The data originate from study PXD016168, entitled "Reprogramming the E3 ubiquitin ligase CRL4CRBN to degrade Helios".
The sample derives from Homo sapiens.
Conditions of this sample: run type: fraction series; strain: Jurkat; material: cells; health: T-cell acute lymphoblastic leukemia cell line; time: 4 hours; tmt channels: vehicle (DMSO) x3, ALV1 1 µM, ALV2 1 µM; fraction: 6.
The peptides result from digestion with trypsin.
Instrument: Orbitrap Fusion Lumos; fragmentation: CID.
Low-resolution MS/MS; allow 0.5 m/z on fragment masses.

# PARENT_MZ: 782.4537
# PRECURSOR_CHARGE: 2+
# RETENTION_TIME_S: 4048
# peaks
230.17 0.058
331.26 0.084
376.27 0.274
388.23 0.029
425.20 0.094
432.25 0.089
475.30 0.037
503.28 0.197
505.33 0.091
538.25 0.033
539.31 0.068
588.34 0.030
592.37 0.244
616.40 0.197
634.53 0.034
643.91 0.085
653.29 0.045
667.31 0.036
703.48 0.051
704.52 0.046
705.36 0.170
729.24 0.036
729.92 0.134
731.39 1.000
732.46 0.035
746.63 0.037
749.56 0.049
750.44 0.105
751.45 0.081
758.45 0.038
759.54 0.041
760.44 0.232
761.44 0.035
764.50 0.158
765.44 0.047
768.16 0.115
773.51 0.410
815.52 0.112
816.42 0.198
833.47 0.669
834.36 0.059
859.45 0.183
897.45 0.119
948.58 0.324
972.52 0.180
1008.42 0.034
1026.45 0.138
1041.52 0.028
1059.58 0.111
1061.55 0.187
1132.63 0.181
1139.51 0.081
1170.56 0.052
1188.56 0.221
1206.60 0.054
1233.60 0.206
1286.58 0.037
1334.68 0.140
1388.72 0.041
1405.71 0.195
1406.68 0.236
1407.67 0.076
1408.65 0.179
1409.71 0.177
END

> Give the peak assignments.
m/z 376.27: y_1
m/z 505.33: y_2
m/z 592.37: y_3
m/z 705.36: y_4
m/z 833.47: y_5
m/z 948.58: y_6
m/z 1061.55: y_7
m/z 1132.63: y_8
m/z 1233.60: y_9
m/z 331.26: b_1
m/z 432.25: b_2
m/z 503.28: b_3
m/z 616.40: b_4
m/z 731.39: b_5
m/z 859.45: b_6
m/z 972.52: b_7
m/z 1059.58: b_8
m/z 1188.56: b_9
m/z 815.52: y_5-H2O
m/z 816.42: y_5-NH3
m/z 1041.52: b_8-H2O
m/z 1170.56: b_9-H2O
m/z 475.30: a_3
m/z 588.34: a_4
m/z 703.48: a_5
m/z 773.51: prec-H2O++
m/z 732.46: b_5 isotope
m/z 834.36: y_5 isotope

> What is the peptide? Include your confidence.
(+229.16)-TTALDQLSEK(+229.16)
Estimated confidence: secure, 99%

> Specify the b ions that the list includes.
b1, b2, b3, b4, b5, b6, b7, b8 and b9.